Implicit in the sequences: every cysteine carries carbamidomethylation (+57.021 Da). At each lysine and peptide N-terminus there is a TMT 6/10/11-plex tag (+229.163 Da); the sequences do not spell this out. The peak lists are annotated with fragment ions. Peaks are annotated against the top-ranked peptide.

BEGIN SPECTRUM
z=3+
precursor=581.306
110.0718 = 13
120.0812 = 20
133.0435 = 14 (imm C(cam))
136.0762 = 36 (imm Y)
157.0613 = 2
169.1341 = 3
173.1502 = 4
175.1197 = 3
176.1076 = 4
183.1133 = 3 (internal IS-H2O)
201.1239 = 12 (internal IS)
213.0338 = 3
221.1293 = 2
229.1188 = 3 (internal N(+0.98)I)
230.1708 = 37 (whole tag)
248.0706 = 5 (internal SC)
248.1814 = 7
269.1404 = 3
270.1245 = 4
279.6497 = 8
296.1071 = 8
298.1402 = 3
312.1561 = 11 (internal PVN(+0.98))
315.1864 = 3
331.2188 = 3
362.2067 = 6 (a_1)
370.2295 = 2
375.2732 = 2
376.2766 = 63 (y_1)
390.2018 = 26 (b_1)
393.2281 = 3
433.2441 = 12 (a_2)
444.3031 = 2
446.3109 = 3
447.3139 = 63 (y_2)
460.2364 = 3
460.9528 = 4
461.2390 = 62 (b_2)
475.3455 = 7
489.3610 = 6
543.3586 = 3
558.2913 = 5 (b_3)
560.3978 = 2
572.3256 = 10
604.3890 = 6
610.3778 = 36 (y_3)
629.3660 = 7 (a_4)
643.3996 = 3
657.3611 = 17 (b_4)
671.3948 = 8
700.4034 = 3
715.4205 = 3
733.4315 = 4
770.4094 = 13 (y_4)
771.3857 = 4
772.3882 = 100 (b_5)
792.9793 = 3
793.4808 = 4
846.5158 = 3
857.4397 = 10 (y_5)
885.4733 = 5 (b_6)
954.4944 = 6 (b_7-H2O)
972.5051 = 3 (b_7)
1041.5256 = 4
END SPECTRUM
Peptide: CAPVN(+0.98)ISCYAK 99%
Modified residues: deamidation on N5; Elemental formula: C70[13C]8H126N16[15N]2O22S2; Intensity explained: 75%; Bond coverage: 10 of 10; Taxon: Mus musculus; Precursor neutral mass: 1740.896 Da; Stretches of unproven order: none

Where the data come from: Species of origin: Mus musculus. Conditions of this sample: strain: C57BL/6J; material: pancreatic islets.